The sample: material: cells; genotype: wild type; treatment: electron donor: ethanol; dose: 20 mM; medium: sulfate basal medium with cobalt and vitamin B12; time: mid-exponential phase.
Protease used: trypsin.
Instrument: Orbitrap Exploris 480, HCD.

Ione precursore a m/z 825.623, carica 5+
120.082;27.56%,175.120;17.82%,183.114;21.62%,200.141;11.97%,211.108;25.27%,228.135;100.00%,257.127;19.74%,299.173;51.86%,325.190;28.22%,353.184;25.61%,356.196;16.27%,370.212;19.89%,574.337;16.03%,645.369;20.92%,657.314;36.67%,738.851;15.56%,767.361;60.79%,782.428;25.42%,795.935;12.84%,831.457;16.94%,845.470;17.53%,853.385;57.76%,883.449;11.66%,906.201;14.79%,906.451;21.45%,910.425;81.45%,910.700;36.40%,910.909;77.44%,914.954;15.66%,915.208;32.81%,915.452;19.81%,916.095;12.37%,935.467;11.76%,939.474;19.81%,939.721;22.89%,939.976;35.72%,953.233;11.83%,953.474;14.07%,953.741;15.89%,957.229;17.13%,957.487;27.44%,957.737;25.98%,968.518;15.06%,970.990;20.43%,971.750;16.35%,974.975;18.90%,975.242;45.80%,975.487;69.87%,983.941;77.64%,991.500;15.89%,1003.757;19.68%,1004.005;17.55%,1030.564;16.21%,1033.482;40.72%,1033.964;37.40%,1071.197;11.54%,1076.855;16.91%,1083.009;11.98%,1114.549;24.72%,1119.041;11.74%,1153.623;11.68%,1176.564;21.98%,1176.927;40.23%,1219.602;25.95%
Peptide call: LNAAVQSVIQEIIKEHDAVVFNGDGYSEEWHAEAAKR (confidence 99%)
Mods: none; Calculated monoisotopic mass: 4123.0399 Da; Cleavages seen: 18 of 36; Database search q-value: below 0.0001; Order not shown by the fragments: L1-N2, V5-V8, Q10-E11, I12-A18, F21-N22, G23-D24, S27-E29, E33-K36
Peak annotations: imm. F at 120.082 | y1 at 175.120 | a2 at 200.141 | b2-NH3 at 211.108 | b2 at 228.135 | internal NAA at 257.127 | b3 at 299.173 | b4-NH3 at 353.184 | internal NAAV at 356.196 | b4 at 370.212 | y5 at 574.337 | y6 at 645.369 | y11^2 at 657.314 | y12^2 at 738.851 | y13^2 at 767.361 | y7 at 782.428 | y15^2 at 853.385 | y8 at 968.518 | y17^2 at 983.941 | y18^2 at 1033.482 | y28^3 at 1076.855 | y19^2 at 1083.009 | y29^3 at 1114.549 | b11 at 1153.623